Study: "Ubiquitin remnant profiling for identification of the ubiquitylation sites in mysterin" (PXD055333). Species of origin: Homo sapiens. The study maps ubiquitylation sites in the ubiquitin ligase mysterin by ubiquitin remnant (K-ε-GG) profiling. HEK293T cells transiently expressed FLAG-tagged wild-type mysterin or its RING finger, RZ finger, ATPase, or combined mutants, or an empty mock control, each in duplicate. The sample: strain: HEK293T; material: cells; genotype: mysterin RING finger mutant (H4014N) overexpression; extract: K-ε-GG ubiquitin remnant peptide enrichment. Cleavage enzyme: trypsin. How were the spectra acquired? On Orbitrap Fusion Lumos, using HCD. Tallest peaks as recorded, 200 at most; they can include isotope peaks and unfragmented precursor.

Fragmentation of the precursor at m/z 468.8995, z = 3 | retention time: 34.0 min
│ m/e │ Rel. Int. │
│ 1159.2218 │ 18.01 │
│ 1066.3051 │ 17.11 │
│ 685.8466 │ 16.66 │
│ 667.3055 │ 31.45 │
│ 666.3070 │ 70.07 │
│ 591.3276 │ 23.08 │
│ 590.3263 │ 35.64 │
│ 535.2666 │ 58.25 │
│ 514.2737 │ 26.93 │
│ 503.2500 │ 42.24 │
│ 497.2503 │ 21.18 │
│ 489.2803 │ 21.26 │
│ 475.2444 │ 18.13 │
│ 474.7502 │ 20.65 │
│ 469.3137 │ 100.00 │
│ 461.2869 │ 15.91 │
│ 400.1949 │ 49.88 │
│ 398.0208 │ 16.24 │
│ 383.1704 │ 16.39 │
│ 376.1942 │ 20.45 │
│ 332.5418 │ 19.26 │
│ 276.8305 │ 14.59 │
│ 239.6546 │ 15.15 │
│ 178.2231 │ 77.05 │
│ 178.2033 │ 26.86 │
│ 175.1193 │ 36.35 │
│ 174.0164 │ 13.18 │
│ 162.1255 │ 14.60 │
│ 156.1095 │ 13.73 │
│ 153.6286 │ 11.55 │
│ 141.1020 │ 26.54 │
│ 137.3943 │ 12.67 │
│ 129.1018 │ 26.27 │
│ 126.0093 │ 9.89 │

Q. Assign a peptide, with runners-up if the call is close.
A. QRDPK[+114.0429]MSC[+57.0215]IR
Confidence in the match: very strong
Runners-up: none

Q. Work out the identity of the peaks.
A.
  175.12 y(1)
  535.27 y(4)
  666.31 y(5)
  503.25 y(7)^2+
  400.19 b(3)
  497.25 b(4)
  383.17 b(3)-17
  667.31 y(5) M+1